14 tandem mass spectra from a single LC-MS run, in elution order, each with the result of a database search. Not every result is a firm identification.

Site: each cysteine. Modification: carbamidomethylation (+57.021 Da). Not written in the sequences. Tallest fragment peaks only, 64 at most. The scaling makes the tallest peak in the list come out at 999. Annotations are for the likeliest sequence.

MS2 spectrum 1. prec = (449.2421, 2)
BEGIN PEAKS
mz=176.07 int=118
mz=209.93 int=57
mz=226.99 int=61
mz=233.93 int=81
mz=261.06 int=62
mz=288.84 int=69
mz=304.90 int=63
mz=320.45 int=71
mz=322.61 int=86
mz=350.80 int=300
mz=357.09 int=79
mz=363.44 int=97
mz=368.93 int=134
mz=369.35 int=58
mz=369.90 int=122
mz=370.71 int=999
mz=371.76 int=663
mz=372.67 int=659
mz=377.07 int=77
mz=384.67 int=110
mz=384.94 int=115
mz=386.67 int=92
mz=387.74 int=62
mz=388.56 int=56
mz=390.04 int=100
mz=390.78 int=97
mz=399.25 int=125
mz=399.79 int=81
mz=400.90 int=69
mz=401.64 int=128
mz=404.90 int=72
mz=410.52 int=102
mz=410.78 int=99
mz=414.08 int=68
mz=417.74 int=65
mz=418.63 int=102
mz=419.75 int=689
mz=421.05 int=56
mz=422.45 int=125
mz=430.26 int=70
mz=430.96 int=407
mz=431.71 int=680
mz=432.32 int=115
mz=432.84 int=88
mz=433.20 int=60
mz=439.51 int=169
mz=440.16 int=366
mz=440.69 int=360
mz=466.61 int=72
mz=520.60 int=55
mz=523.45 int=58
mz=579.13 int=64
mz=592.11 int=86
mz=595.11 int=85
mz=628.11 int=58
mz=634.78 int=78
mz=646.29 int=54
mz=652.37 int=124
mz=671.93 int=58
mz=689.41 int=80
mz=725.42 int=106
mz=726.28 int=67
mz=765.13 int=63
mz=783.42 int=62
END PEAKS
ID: unassigned
Observed mass: 896.470 Da

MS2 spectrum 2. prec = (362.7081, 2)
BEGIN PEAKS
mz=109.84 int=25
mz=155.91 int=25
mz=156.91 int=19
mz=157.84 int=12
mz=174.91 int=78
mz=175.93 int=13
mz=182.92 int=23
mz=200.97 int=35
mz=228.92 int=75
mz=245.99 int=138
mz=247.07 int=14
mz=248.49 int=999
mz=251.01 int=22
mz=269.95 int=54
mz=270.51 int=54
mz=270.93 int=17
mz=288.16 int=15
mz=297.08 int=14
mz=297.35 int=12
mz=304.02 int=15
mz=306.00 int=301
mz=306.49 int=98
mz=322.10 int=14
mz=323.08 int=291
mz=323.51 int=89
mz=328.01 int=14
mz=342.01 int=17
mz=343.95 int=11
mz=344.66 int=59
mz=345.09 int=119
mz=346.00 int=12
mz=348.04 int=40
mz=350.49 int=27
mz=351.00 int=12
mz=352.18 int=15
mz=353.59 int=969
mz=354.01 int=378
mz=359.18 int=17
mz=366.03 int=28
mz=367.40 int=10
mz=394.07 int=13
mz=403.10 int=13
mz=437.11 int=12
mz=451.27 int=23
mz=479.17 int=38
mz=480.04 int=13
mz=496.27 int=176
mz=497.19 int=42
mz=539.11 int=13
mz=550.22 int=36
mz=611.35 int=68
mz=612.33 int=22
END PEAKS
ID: none found
Observed mass: 723.402 Da

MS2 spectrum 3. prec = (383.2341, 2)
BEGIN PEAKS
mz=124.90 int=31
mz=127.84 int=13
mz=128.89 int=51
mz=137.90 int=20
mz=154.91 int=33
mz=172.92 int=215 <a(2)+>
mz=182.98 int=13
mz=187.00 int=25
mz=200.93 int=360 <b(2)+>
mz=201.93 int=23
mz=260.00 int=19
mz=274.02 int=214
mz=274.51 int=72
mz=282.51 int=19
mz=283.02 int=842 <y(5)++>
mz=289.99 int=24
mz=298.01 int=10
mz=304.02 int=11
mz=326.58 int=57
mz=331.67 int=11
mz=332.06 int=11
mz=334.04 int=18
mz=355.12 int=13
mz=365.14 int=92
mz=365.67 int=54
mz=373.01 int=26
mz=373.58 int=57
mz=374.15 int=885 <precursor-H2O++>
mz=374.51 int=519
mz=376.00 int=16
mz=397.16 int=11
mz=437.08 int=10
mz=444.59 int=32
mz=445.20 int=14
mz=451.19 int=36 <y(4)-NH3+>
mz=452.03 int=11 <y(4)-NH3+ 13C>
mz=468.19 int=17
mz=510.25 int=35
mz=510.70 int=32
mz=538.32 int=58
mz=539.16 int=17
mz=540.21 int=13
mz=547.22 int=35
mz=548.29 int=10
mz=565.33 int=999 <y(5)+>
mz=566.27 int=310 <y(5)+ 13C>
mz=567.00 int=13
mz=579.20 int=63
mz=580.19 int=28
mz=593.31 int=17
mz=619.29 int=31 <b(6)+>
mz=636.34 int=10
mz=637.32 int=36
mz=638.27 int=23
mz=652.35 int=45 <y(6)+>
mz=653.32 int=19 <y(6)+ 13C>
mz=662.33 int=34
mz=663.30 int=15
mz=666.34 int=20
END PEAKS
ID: LSPALHK - 70%
Observed mass: 764.454 Da

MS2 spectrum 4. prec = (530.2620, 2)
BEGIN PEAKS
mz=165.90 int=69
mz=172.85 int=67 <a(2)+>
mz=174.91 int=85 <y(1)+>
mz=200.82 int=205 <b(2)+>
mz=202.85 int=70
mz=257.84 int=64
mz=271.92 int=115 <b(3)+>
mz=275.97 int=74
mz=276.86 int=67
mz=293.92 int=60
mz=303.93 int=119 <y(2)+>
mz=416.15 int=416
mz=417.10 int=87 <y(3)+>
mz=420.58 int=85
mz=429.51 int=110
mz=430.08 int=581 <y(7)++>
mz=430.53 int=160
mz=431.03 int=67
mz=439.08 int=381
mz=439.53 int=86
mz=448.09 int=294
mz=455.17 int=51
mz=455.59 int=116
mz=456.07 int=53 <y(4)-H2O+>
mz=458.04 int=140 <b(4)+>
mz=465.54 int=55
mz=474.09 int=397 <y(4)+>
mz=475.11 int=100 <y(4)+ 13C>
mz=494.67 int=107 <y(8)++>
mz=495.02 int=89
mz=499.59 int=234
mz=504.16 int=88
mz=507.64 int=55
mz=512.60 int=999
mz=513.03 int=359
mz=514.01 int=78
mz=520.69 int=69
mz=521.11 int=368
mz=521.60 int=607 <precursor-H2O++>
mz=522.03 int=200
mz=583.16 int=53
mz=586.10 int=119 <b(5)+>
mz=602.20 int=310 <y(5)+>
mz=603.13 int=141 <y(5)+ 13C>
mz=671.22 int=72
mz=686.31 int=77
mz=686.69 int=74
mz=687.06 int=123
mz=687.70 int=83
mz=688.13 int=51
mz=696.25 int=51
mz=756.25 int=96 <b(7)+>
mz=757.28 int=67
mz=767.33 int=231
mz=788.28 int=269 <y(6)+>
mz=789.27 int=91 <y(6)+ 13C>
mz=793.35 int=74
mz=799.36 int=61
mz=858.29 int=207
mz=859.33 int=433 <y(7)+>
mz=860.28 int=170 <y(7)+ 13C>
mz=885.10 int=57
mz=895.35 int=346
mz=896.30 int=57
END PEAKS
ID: AEAWQGLER - 95%
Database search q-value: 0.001
Observed mass: 1058.509 Da

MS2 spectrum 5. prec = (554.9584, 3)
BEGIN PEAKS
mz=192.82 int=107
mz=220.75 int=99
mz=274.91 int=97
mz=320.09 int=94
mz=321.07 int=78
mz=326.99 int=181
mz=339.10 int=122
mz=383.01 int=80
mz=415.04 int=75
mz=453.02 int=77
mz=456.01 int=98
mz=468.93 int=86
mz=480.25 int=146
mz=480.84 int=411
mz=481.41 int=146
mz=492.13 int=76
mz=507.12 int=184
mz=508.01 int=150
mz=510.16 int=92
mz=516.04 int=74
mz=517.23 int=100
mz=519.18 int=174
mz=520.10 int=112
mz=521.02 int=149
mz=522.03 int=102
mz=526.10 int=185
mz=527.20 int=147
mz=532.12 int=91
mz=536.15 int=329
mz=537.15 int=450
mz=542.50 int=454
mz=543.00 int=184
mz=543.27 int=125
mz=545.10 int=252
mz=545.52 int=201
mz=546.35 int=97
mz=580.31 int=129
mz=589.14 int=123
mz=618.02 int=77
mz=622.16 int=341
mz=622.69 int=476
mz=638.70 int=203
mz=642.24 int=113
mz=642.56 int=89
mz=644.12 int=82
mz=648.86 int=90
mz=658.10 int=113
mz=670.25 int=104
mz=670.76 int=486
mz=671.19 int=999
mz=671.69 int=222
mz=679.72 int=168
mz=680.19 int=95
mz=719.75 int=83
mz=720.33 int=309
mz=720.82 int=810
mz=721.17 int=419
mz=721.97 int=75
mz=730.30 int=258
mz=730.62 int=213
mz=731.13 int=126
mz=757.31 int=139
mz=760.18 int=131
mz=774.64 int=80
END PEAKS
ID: not identified
Observed mass: 1661.853 Da

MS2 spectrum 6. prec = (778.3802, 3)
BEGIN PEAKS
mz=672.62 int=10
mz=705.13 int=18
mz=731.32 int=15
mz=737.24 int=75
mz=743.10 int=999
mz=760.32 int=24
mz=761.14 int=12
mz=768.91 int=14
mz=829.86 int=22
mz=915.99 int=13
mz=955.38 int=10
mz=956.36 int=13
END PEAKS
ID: unknown
Observed mass: 2332.119 Da

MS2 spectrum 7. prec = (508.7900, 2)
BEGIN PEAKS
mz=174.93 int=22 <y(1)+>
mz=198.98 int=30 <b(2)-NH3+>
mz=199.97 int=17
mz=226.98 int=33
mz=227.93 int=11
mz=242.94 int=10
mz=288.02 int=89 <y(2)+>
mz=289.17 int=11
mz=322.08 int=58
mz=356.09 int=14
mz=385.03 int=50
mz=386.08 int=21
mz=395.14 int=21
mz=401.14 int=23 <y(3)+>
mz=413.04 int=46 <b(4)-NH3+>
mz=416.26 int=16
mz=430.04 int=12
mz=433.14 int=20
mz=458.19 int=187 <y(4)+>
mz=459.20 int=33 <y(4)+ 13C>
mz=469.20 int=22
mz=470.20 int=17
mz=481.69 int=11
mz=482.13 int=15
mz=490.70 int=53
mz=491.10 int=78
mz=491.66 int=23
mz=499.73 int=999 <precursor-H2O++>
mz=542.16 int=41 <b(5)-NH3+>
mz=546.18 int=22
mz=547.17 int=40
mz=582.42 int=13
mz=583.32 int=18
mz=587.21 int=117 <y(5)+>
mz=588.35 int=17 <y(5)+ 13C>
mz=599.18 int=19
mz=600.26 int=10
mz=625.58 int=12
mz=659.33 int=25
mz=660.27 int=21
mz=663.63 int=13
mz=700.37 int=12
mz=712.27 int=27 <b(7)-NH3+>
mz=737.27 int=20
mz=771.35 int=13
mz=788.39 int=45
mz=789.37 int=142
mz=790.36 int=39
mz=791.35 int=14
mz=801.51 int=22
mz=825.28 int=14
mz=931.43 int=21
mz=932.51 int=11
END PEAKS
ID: QSTLEGLLR - 98%
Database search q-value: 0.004
Observed mass: 1015.565 Da

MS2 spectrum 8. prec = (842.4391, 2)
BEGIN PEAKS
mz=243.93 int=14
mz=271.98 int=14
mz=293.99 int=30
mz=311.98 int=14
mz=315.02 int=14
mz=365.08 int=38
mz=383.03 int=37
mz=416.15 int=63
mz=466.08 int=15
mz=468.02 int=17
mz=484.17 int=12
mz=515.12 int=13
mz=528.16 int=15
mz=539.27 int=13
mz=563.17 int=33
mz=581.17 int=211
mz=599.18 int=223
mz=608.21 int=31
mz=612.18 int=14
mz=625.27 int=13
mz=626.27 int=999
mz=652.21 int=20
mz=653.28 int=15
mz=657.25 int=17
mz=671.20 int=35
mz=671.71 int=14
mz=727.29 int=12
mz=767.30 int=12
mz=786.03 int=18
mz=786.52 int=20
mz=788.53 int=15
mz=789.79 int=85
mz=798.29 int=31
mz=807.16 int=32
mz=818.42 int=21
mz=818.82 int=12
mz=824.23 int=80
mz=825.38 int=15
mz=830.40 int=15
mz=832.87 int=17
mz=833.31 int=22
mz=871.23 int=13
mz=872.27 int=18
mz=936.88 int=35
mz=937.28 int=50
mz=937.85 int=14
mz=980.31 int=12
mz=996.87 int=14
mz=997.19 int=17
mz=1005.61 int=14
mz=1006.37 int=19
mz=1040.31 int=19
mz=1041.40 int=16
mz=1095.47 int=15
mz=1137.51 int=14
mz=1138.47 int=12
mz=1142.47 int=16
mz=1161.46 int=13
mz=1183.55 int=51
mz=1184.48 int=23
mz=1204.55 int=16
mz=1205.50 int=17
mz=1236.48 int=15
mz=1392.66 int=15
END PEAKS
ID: none found
Observed mass: 1682.864 Da

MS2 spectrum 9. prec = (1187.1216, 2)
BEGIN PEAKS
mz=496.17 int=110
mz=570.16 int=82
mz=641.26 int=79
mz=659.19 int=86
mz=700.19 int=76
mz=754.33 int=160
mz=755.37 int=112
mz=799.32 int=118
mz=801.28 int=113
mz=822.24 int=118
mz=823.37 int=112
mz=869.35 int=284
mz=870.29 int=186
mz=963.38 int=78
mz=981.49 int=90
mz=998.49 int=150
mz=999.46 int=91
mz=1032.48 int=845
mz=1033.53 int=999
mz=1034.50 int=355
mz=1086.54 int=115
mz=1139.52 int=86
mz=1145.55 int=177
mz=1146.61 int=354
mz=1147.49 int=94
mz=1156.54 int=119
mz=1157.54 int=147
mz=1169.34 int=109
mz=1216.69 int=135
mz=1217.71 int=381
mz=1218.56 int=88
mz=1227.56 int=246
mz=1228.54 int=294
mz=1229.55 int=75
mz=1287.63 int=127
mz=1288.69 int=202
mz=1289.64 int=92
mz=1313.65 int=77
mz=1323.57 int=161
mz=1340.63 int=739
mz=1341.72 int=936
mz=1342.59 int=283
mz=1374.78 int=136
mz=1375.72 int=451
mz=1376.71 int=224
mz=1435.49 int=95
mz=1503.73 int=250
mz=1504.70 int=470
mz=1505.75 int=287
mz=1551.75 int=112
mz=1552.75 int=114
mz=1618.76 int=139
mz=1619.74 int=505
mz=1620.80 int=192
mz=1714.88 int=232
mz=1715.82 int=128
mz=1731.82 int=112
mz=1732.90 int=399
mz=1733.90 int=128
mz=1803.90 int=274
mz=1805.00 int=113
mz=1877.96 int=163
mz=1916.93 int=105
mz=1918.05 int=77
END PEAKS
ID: unassigned
Observed mass: 2372.229 Da

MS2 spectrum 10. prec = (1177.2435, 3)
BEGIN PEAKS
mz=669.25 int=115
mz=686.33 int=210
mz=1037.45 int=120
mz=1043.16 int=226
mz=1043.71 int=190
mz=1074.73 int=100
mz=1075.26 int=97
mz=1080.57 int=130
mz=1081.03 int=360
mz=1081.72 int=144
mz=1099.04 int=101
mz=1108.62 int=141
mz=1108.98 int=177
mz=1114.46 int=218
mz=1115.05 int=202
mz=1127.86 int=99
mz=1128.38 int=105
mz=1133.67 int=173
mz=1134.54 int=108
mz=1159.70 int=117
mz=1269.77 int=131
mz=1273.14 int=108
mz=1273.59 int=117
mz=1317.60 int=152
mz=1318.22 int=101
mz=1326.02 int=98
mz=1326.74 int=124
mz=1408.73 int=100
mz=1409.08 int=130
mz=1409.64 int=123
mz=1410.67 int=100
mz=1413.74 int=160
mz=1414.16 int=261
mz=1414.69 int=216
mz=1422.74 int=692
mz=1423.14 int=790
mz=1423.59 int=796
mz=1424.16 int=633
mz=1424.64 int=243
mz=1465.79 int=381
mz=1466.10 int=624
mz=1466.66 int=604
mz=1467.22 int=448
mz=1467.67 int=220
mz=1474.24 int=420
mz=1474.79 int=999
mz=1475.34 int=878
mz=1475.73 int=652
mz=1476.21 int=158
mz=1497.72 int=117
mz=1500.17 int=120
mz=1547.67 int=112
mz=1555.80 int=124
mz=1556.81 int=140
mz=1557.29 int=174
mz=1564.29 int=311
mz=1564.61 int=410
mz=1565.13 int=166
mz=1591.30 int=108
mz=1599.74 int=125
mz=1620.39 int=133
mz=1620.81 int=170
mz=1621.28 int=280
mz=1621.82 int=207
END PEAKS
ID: no confident match
Observed mass: 3528.709 Da

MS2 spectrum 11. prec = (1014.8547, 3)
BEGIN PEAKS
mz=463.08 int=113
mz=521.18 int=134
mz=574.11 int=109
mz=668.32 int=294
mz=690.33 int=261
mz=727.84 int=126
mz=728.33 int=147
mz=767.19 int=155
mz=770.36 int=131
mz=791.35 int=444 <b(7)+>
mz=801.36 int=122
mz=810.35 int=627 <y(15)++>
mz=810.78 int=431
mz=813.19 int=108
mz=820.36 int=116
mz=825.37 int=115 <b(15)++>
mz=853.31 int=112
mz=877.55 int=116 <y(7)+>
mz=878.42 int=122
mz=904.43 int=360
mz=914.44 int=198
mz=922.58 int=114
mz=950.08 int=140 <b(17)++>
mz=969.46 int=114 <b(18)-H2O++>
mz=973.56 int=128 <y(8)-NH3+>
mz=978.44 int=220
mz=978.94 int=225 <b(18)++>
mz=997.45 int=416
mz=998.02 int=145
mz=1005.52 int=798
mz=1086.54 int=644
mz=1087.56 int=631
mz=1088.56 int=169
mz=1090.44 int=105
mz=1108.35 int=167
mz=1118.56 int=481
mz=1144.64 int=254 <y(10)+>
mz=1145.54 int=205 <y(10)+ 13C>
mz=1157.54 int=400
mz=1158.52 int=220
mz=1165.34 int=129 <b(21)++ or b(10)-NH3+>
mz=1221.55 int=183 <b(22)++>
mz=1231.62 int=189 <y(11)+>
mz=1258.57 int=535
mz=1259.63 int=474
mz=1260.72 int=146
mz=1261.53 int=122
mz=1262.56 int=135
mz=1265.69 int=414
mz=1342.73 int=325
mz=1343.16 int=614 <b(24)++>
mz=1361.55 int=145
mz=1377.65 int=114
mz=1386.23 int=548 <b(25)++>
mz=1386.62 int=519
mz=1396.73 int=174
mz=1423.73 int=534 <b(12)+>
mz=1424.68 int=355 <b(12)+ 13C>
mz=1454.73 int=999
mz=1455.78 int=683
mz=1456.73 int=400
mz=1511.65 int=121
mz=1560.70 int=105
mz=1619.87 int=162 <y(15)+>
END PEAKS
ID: VITDYAQEFDKIPAGYSGPLYLEISPR - 55%; else VITDYAQEFDKIPSGYAGPLYLEISPR - 30%
Observed mass: 3041.542 Da

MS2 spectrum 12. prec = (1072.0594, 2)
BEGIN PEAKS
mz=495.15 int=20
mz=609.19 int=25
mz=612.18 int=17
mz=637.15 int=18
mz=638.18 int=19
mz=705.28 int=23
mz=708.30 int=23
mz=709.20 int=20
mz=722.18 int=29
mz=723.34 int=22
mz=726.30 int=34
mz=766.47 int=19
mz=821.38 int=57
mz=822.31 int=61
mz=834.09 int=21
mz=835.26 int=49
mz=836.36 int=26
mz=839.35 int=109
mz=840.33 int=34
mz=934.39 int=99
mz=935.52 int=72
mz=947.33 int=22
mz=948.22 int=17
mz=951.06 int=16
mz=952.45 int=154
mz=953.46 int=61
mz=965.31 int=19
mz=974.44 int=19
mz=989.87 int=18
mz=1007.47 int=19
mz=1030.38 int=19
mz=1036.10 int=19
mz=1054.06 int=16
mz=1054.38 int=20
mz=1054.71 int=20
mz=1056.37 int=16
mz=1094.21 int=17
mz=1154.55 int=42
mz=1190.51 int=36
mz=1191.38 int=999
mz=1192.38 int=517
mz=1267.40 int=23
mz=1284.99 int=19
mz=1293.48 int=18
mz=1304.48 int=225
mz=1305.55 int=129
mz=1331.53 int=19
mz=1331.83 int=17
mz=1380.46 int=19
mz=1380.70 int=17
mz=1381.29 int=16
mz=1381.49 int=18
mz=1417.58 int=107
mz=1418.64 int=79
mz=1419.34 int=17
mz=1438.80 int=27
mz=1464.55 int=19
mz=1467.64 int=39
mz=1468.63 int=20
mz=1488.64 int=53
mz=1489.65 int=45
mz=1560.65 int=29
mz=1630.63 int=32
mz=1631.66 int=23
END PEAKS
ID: unidentified
Observed mass: 2142.104 Da

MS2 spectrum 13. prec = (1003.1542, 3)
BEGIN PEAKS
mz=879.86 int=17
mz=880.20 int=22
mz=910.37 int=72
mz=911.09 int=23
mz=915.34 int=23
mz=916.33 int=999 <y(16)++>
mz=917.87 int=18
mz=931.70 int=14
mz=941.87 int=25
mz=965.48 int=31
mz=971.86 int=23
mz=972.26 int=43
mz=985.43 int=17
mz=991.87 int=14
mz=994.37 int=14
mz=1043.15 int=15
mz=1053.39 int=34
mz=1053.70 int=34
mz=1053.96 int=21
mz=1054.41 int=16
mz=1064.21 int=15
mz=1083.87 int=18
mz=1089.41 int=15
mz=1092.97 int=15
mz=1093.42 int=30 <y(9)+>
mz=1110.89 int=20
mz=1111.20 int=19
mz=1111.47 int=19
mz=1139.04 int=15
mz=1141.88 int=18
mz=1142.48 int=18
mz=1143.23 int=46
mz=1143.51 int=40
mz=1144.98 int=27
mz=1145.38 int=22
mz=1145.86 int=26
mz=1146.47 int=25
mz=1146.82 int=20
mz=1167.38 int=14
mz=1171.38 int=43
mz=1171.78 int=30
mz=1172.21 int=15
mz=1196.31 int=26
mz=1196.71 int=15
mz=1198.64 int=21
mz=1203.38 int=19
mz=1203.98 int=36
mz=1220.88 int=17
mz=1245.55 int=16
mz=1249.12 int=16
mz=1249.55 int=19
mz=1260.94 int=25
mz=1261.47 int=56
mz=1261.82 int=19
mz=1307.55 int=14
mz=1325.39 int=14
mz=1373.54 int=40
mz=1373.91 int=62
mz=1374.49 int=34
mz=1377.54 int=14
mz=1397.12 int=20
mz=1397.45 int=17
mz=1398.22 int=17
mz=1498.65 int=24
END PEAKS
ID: LFPQDDGGAYLAPEILVDVDHSMAFMR - 60%; else LFPQDDGGAYLAPQILVDVDHSMAFMR as its M+1 isotope - 30%
Observed mass: 3006.441 Da

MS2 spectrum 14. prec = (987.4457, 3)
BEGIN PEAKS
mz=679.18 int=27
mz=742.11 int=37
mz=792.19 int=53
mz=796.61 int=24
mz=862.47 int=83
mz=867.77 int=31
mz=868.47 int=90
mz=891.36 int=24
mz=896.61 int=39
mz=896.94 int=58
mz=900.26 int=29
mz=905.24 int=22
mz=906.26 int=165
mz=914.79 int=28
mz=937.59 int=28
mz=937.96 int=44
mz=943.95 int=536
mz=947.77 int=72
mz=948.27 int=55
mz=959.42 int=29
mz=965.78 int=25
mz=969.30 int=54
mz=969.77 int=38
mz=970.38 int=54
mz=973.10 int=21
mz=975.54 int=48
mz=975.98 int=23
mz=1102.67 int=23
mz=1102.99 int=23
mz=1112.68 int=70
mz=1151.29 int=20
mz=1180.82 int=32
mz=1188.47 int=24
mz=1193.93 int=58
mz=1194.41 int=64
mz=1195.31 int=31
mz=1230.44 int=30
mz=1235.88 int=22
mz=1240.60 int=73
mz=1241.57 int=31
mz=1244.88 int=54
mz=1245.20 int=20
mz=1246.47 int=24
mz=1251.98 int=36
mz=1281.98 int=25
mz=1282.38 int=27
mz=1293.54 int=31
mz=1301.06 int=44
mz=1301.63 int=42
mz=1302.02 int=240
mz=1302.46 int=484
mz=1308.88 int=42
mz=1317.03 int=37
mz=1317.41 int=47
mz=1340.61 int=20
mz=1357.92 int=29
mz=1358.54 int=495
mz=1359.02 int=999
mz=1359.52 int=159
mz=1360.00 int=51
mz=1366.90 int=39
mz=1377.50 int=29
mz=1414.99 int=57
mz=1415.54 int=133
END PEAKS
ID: no reliable match
Observed mass: 2959.315 Da

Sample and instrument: Sample from Rhizobium cf. leguminosarum. The sample: material: whole cell lysate; treatment: sulfoquinovose. The proteins were cleaved with trypsin. Fragmentation was carried out by CID, with LTQ Orbitrap Elite as the instrument. Fragments were measured at unit resolution, so match them within 0.5 m/z.